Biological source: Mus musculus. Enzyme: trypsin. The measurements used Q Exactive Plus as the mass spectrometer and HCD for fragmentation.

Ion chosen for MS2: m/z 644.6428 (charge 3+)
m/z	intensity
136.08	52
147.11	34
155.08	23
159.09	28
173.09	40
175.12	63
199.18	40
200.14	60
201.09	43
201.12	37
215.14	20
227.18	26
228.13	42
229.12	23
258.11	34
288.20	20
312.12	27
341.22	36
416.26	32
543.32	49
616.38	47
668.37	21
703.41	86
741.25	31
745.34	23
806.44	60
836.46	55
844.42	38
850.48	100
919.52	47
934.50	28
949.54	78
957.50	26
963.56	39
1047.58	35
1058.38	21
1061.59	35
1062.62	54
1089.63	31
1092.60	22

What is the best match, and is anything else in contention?
YC[Carbamidomethyl]SSDQVEIFSSLLQR (0.99)

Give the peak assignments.
y7 = 850.48, y6 = 703.41, y1 = 175.12, imm Y = 136.08, y5 = 616.38, y8 = 963.56, y3 = 416.26, b6 = 741.25, y9 = 1092.60
Probably mixed in: AEGLLDVFQAVK [z=2] - y1 = 147.11, b2 = 201.09, b3 = 258.11, y7 = 806.44, y8 = 919.52, y10 = 1089.63